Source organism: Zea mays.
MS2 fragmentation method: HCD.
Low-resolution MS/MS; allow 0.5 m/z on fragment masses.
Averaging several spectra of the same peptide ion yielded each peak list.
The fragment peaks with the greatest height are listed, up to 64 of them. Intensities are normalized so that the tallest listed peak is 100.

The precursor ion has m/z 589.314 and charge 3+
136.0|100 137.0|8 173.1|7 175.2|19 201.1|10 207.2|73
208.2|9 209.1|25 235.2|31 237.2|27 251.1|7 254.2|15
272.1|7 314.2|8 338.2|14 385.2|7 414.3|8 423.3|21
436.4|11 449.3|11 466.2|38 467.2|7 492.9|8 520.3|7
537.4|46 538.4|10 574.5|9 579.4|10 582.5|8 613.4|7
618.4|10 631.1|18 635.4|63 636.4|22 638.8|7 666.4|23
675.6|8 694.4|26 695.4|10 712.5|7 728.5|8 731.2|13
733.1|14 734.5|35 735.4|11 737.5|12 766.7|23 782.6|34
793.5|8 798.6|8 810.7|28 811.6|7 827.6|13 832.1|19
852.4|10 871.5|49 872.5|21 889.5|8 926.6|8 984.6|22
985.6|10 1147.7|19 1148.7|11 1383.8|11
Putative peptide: AYASILYLHVPDTFR
Conf.: very high, 99%
Other candidates: none
Mods: none
Molecular formula: C84H124N20O22
Share of listed intensity explained: 55%
Backbone bonds with an ion: 10 of 14
Fragment assignments:
  175.2 y1
  423.3 y3
  635.4 y5
  734.5 y6
  871.5 y7
  436.4 y7²⁺
  984.6 y8
  492.9 y8²⁺
  1147.7 y9
  574.5 y9²⁺
  631.1 y10²⁺
  731.2 y12²⁺
  766.7 y13²⁺
  235.2 b2
  782.6 b7
  520.3 y4-H2O
  618.4 y5-NH3
  207.2 a2
  136.0 Y immonium
  636.4 y5 M+1
  735.4 y6 M+1
  872.5 y7 M+1
  985.6 y8 M+1
  1148.7 y9 M+1